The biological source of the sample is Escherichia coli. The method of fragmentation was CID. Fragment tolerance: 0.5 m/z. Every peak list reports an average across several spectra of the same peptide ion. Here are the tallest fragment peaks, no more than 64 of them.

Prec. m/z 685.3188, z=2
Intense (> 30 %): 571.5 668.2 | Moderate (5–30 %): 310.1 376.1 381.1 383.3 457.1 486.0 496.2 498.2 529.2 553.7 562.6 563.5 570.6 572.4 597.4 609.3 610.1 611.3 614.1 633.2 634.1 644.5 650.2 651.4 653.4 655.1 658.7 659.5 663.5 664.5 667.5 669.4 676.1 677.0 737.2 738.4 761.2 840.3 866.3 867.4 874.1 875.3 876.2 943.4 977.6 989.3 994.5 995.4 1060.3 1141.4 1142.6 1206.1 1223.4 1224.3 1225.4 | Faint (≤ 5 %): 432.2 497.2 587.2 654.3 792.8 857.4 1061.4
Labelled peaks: 310.1 [y_2]; 381.1 [y_3]; 496.2 [y_4]; 609.3 [y_5]; 737.2 [y_6]; 866.3 [y_7]; 994.5 [y_8]; 1141.4 [y_9]; 571.5 [y_9++]; 376.1 [b_3]; 633.2 [b_5]; 761.2 [b_6]; 874.1 [b_7]; 989.3 [b_8]; 1060.3 [b_9]; 1223.4 [b_10]; 486.0 [b_4-H2O]; 857.4 [b_7-NH3]; 497.2 [y_4 iso1]; 634.1 [b_5 iso1]; 867.4 [y_7 iso1]; 995.4 [y_8 iso1]; 1061.4 [b_9 iso1]; 1142.6 [y_9 iso1]; 1224.3 [b_10 iso1]
Candidate: DIM[Oxidation]QEQLDAYK
Confidence in the match: near certain, 99%
Alternatives: -
Modifications: oxidation on M3; Elemental formula: C58H92N14O22S; Theoretical neutral mass: 1368.6231 Da; Matched intensity: 48%